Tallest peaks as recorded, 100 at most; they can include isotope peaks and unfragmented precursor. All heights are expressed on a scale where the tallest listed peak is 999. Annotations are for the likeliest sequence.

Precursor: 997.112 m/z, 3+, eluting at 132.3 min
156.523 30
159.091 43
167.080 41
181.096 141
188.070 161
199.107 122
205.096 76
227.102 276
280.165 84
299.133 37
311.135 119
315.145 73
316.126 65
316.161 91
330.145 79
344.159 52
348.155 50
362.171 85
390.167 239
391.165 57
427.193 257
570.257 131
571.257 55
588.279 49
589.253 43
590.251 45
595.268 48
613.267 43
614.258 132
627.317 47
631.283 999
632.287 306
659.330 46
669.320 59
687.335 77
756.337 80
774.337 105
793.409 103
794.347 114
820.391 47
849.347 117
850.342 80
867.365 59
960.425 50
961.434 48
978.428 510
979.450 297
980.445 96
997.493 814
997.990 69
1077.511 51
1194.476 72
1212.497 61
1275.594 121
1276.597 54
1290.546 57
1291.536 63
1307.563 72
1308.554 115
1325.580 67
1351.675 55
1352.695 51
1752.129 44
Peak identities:
- y1, 205.10
- y6, 631.28
- y7, 794.35
- y9, 978.43
- y10, 1077.51
- y12, 1275.59
- b7, 867.37
- b11, 1212.50
- b12, 1325.58
- y2-H2O, 315.15
- y2-NH3, 316.13
- y6-H2O, 613.27
- y6-NH3, 614.26
- y9-H2O, 960.43
- b3-H2O, 311.14
- b7-H2O, 849.35
- b11-H2O, 1194.48
- b12-H2O, 1307.56
- b12-NH3, 1308.55
- int(PT-H2O), 181.10
- int(PT), 199.11
- int(PE), 227.10
- int(PGSG), 299.13
- int(PSY-H2O), 330.15
- int(YPT-H2O), 344.16
- int(PSY), 348.16
- int(YPT), 362.17
- int(PEY), 390.17
- int(PGSGQ), 427.19
- int(PEYPTV), 687.34
- imm. W, 159.09
- y6 isotope, 632.29
- y9-H2O isotope, 961.43
- y12 isotope, 1276.60
ID: EAQYNNFSGNSLPEYPTVPSYPGSGQW - 0.90
Modifications: none
Elemental formula: C135H185N33O45
Intensity explained: 62%
Bonds covered: 9 of 26
From protein: Secretory carrier-associated membrane protein 4 (SCAMP4, Q969E2)
Taxon: Homo sapiens
Cleavage: one end was not made by the enzyme

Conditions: The sample was taken from Homo sapiens. The sample: material: retinal pigment epithelium, organelle-enriched fraction; clinical group: early AMD (Minnesota Grading System stage 2). The digesting enzyme was trypsin. Acquisition instrument: Orbitrap Fusion Lumos.